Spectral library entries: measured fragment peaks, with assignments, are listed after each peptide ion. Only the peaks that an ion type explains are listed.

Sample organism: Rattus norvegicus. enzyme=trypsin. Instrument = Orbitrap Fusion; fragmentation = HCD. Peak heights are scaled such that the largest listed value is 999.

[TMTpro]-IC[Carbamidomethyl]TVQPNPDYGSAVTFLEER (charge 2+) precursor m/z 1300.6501
120.081 29 imm. F
136.076 46 imm. Y
158.092 54 y1-NH3
175.119 259 y1
212.103 58 int. PN
213.087 68 int. PD
221.128 28 int. TF-CO
233.165 20 int. FL-CO
243.134 25 int. LE
244.075 28 int. C[Carbamidomethyl]T-H2O
249.123 27 int. TF
261.160 24 int. FL
262.085 38 int. C[Carbamidomethyl]T
287.134 44 y2-NH3
304.161 330 y2
305.214 398 tag ion
327.129 24 int. NPD
343.143 42 int. C[Carbamidomethyl]TV-H2O
361.152 31 int. C[Carbamidomethyl]TV
376.150 25 int. PDY
390.303 623 a1
418.298 999 b1
424.182 46 int. PNPD
433.171 26 int. PDYG
433.204 49 y3
489.212 19 int. C[Carbamidomethyl]TVQ
529.261 21 y4-NH3
546.288 71 y4
550.334 90 a2
578.329 404 b2
651.381 140 a3
661.366 190 b3-H2O
679.376 531 b3
693.356 72 y5
750.450 225 a4
760.434 124 b4-H2O
778.445 388 b4
794.404 113 y6
878.507 62 a5
893.473 53 y7
906.503 395 b5
964.511 38 y8
1051.540 40 y9
1108.563 88 y10
1117.599 45 b7
1253.612 34 y11-H2O
1254.615 44 y11-H2O isotope
1271.625 459 y11
1272.628 503 y11 isotope
1369.631 22 y12-NH3
1370.628 23 y12-NH3 isotope
1386.649 21 y12
1387.648 30 y12 isotope
1466.689 30 y13-NH3
1483.704 103 y13
1580.717 21 y14-NH3
1677.787 29 y15-NH3
1694.800 181 y15
1805.840 53 y16-NH3
1806.835 102 y16-NH3 isotope
Confidence in the match: 99%

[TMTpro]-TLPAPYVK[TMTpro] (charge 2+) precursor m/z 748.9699
136.076 32 imm. Y
141.102 23 int. PA-CO
169.097 37 int. PA
233.128 91 int. PY-CO
261.123 132 int. PY
266.150 21 int. PAP
305.214 213 tag ion
360.191 66 int. PYV
378.267 161 a1
405.755 24 y4++
406.262 999 b1
429.213 61 int. PAPY
451.320 671 y1
491.351 171 a2
501.335 187 b2-H2O
519.346 529 b2
528.282 63 int. PAPYV
550.388 297 y2
598.389 16 b3-H2O
616.399 68 b3
659.441 110 a4
669.427 15 b4-H2O
687.436 283 b4
713.452 69 y3
792.493 18 y4-H2O
810.504 739 y4
881.542 59 y5
919.557 32 a6
947.552 64 b6
978.594 261 y6
1046.619 28 b7
1091.677 41 y7
Confidence in the match: 99%

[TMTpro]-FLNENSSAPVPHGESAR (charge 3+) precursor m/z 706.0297
141.102 47 int. AP-CO
158.092 49 y1-NH3
169.097 46 int. AP
169.133 254 int. PV-CO
175.119 177 y1
184.072 47 int. NS-H2O
195.088 29 int. HG
197.128 59 int. PV
202.082 69 int. NS
207.124 80 int. PH-CO
216.098 27 int. NE-CO
226.082 167 int. NE-H2O
228.134 32 int. LN
235.119 365 int. PH
244.093 145 int. NE
246.156 31 y2
292.140 32 int. PHG
305.214 85 tag ion
306.119 32 int. HGE-H2O
324.129 30 int. HGE
328.659 386 y6++
333.188 205 y3
358.136 29 int. NEN
368.180 125 y7-H2O++
377.185 168 y7++
421.182 60 int. PHGE
424.288 167 a1
452.282 999 b1
462.230 43 y4
502.226 35 y5-NH3
508.215 31 int. PHGES
519.252 481 y5
537.372 58 a2
565.366 673 b2
579.251 75 int. PHGESA
639.284 29 y6-NH3
651.415 50 a3
656.311 172 y6
679.409 721 b3
735.353 53 y7-H2O
736.335 120 y7-NH3
753.363 979 y7
780.457 65 a4
808.452 499 b4
852.430 71 y8
922.495 112 b5
931.477 34 y9-H2O
932.458 32 y9-NH3
949.484 760 y9
991.513 37 b6-H2O
1009.527 41 b6
1020.522 106 y10
1078.548 72 b7-H2O
1096.558 53 b7
1107.553 91 y11
1149.586 55 b8-H2O
1167.595 61 b8
1194.587 35 y12
Confidence in the match: 99%

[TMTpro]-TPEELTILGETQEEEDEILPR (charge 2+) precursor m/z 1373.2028
175.119 195 y1
255.145 191 y2-NH3
272.171 274 y2
305.214 259 tag ion
356.145 139 int. PEE
368.230 51 y3-NH3
378.266 297 a1
406.262 999 b1
498.340 222 y4
627.382 473 y5
632.357 230 b3
733.404 92 a4
742.406 130 y6
761.401 262 b4
871.451 75 y7
872.452 76 y7 isotope
873.457 77 y7 2nd isotope
874.484 104 b5
957.518 152 b6-H2O
975.529 127 b6
1000.493 82 y8
1657.785 92 y14
1658.786 113 y14 isotope
Confidence in the match: 99%

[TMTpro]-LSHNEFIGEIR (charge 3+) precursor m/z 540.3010
120.081 114 imm. F
158.092 118 y1-NH3
175.119 440 y1
187.071 52 int. GE
197.103 119 int. SH-CO
207.088 72 int. SH-H2O
216.098 48 int. NE-CO
225.098 171 int. SH
226.082 69 int. NE-H2O
233.165 56 int. FI-CO
244.093 80 int. NE
249.123 28 int. EF-CO
252.109 79 int. HN
261.160 38 int. FI
271.176 145 y2-NH3
277.118 29 int. EF
288.203 879 y2
300.155 117 int. IGE
305.214 198 tag ion
312.693 131 b3-H2O++
321.698 425 b3++
339.141 41 int. SHN
369.714 49 b4-H2O++
373.150 52 int. NEF-H2O
378.719 594 b4++
390.303 184 a1
391.161 94 int. NEF
413.239 31 int. IGEI
418.298 646 b1
434.727 84 b5-NH3++
443.241 332 b5++
447.224 34 int. EFIG
457.240 85 y4-NH3
474.267 366 y4
477.335 77 a2
487.320 303 b2-H2O
505.330 999 b2
516.775 88 b6++
570.324 50 y5-NH3
587.351 362 y5
614.394 76 a3
624.378 76 b3-H2O
642.389 137 b3
717.392 36 y6-NH3
734.419 396 y6
845.450 71 y7-H2O
863.461 178 y7
960.478 62 y8-NH3
977.505 228 y8
1114.561 41 y9
1201.593 40 y10
Confidence in the match: 99%